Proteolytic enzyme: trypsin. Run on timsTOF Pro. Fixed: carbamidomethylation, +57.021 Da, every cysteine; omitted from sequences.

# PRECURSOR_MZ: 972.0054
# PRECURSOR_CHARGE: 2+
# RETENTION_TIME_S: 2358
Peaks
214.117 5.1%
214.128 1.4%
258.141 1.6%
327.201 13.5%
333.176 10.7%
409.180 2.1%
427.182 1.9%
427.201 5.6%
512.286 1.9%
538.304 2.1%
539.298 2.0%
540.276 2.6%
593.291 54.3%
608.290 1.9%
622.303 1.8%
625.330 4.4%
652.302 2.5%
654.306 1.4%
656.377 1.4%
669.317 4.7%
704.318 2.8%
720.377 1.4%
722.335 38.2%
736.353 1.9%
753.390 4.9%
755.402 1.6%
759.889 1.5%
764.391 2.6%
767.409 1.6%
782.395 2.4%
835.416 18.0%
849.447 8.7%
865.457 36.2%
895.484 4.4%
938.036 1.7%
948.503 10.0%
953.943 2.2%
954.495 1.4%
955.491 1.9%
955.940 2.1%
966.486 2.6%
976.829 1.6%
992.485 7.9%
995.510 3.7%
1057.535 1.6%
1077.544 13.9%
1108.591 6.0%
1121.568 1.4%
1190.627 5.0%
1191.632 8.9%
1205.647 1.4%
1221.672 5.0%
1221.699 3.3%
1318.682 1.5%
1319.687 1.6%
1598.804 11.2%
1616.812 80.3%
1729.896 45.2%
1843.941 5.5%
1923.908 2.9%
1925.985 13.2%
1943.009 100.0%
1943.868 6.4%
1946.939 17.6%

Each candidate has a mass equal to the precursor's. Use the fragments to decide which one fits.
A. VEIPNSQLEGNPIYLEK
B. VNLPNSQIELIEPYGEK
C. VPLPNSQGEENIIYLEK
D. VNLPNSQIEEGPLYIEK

It is B, VNLPNSQIELIEPYGEK. The b and y ion matches total 1 for A, 20 for B, 1 for C and 14 for D.

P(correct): 99%
Fragment ions: b2 = 214.117; y2-H2O = 258.141; b3 = 327.201; y3 = 333.176; b5 = 538.304; int. PNSQI = 540.276; y5 = 593.291; b6 = 625.330; int. PNSQIE = 669.317; y6-H2O = 704.318; y6 = 722.335; b7-NH3 = 736.353; b7 = 753.390; y7 = 835.416; b8-NH3 = 849.447; y15^2 = 865.457; y8 = 948.503; b9 = 995.510; y9 = 1077.544; b10 = 1108.591; y10 = 1190.627; b11 = 1221.672; y11 = 1318.682; y11 13C = 1319.687; y14-H2O = 1598.804; y14 = 1616.812; y15 = 1729.896; y16 = 1843.941; p = 1943.009